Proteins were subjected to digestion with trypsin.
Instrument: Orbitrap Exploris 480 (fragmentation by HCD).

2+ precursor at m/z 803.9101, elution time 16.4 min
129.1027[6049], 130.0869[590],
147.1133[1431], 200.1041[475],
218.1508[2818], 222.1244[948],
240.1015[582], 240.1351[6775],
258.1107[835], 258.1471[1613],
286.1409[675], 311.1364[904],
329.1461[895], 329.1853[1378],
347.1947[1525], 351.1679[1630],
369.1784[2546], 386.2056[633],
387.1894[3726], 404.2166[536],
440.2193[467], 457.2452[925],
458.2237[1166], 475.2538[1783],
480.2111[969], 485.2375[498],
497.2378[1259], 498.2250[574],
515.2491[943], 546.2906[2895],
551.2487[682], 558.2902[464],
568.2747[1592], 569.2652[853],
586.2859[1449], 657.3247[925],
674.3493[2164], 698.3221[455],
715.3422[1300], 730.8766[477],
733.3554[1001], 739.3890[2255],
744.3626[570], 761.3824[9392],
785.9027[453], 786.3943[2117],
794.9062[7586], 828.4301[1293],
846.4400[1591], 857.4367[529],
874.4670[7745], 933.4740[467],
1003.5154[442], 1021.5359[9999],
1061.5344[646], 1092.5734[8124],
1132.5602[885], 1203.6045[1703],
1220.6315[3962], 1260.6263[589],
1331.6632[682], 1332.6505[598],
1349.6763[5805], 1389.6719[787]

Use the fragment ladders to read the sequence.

For precursor m/z 803.9101 and charge 2+: neutral mass 1605.806 Da.

The y series goes from the C-terminus, and its starting value is water plus a proton (19.018):
y1 147.1133: +128.0955 = K
y2 218.1508: +71.0375 = A
y3 347.1947: +129.0439 = E
y4 475.2538: +128.0591 = Q
y5 546.2906: +71.0368 = A
y6 674.3493: +128.0587 = Q
y7 761.3824: +87.0331 = S
y8 874.4670: +113.0846 = L/I
y9 1021.5359: +147.0689 = F
y10 1092.5734: +71.0375 = A
y11 1220.6315: +128.0581 = Q
y12 1349.6763: +129.0448 = E
Mass difference, last y ion to MH+: 257.14 = a gap that could be E + K, or R + T

b series | from N-terminus | start H+ (1.007):
b2 258.1471: +257.1398 = a gap that could be E + K, or R + T
b3 387.1894: +129.0423 = E
b4 515.2491: +128.0597 = Q
b5 586.2859: +71.0368 = A
b6 733.3554: +147.0695 = F
b7 846.4400: +113.0846 = L/I
b8 933.4740: +87.0340 = S
b9 1061.5344: +128.0604 = Q
b10 1132.5602: +71.0258 = A
b11 1260.6263: +128.0661 = Q
b12 1389.6719: +129.0456 = E
MH+ - H2O - last b ion: 199.13 = a gap that could be A + K

That gives [257.1398 Da]EQAFLSQAQEAK; these steps do not settle the rest. Each L may be isoleucine.

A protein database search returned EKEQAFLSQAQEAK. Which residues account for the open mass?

EK weighs 257.138, for the gap of 257.1398.
Peptide mass: 1605.800 Da (calculated).

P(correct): 0.99
Marked peaks:
y1-18 129.1027
y1-17 130.0869
y1 147.1133
int QA 200.1041
y2 218.1508
b2-18 240.1351
int EQ 258.1107
b2 258.1471
int EQA-18 311.1364
int EQA 329.1461
y3-18 329.1853
y3 347.1947
b3-18 369.1784
int KEQ 386.2056
b3 387.1894
y4-18 457.2452
y4-17 458.2237
y4 475.2538
b4-18 497.2378
b4-17 498.2250
b4 515.2491
y5 546.2906
a5 558.2902
b5-18 568.2747
b5-17 569.2652
b5 586.2859
y6-17 657.3247
y6 674.3493
b6-18 715.3422
y13-17^2 730.8766
b6 733.3554
y13^2 739.3890
y7-17 744.3626
y7 761.3824
precursor-18^2 794.9062
b7-18 828.4301
b7 846.4400
y8-17 857.4367
y8 874.4670
b8 933.4740
y9 1021.5359
b9 1061.5344
y10 1092.5734
b10 1132.5602
y11-17 1203.6045
y11 1220.6315
b11 1260.6263
y12-18 1331.6632
y12-17 1332.6505
y12 1349.6763
b12 1389.6719